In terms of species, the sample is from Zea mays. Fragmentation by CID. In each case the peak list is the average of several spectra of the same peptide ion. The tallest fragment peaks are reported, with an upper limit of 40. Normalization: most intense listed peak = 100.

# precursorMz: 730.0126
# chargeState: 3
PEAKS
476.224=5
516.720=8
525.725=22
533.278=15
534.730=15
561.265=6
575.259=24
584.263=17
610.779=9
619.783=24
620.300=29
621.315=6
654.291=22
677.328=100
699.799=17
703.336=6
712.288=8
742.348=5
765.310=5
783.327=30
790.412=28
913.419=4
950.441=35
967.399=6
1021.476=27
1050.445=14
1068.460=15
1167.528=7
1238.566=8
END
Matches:
1. SGGGAGHSTAPSTVAC(cam)IGSGLMGR	0.90
PTMs: carbamidomethylation on C16 | Chemical formula: C87H146N30O32S2 | Stretches of unproven order: S1-T9, P11-S12, G20-L21, M22-R24
Fragment annotation:
525.725	b13-H2O++
533.278	y5
534.730	b13++
575.259	b14-H2O++
584.263	b14++
610.779	b15-H2O++
619.783	b15++
620.300	y6
677.328	y7
699.799	b16++
703.336	y14++
712.288	b9
765.310	b10-H2O
783.327	b10
790.412	y8
913.419	b21++
950.441	y9
967.399	b12
1021.476	y10
1050.445	b13-H2O
1068.460	b13
1167.528	b14
1238.566	b15